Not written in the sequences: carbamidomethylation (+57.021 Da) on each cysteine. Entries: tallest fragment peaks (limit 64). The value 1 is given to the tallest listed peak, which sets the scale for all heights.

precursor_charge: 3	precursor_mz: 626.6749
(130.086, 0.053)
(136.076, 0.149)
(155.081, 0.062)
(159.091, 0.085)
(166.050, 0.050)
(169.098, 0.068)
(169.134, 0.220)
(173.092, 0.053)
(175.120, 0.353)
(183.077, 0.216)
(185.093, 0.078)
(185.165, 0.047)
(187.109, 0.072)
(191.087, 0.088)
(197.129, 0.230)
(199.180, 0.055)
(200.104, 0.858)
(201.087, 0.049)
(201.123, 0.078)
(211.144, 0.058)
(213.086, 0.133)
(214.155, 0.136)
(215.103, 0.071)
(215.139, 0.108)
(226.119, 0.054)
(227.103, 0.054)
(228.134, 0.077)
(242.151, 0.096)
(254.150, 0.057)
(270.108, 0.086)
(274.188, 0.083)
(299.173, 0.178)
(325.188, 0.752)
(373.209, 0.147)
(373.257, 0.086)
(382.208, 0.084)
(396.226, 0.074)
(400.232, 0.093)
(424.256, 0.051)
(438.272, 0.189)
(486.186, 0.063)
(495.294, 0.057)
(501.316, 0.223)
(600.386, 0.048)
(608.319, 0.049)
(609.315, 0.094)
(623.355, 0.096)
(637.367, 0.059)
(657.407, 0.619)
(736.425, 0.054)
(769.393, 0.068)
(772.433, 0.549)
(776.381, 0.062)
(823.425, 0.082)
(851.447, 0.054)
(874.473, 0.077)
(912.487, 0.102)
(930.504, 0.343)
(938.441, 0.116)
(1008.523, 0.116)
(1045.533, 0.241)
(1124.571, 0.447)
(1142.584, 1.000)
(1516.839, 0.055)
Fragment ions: y1 at 175.12, y2 at 274.19, y3 at 373.26, y4 at 501.32, y5 at 600.39, y6 at 657.41, y7 at 772.43, y9 at 930.50, y10 at 1045.53, y11 at 1142.58, b2 at 200.10, b3 at 299.17, b4 at 396.23, b5 at 495.29, b6 at 623.36, y9-H2O at 912.49, y11-H2O at 1124.57, b2-NH3 at 183.08, internal VP-CO at 169.13, internal PD-CO at 185.09, internal VP at 197.13, internal LP at 211.14, internal PD at 213.09, internal QL-CO at 214.16, internal QV at 228.13, internal QL at 242.15, internal PDG at 270.11, internal QVP at 325.19, internal QVPV at 424.26, internal PVQL at 438.27, internal PDGTN(+0.98) at 486.19
Sequences that fit:
  AQVPVQLPDGTN(+0.98)GVQVVR - 0.99
PTMs: deamidation on N12; Chemical formula: C81H136N24O27; Calculated monoisotopic mass: 1877.0007 Da; Precursor mass error: +1.2 ppm; Cleavages seen: 15 of 17; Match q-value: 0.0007; From protein: DUF3710 domain-containing protein (SRIMR7_09885, A0ABY3YWY0); Position in protein: 147-164; Precursor neutral mass: 1877.003 Da; Order taken from the database: A1-Q2, G10-T11

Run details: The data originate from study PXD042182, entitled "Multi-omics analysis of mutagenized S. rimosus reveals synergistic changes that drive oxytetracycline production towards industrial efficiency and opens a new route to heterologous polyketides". In terms of species, the sample is from Streptomyces rimosus subsp. rimosus. The sample: material: cells. Proteolytic enzyme: trypsin. Instrument for these spectra: Q Exactive HF. Fragment peaks have been charge-reduced to 1+ wherever their charge could be determined.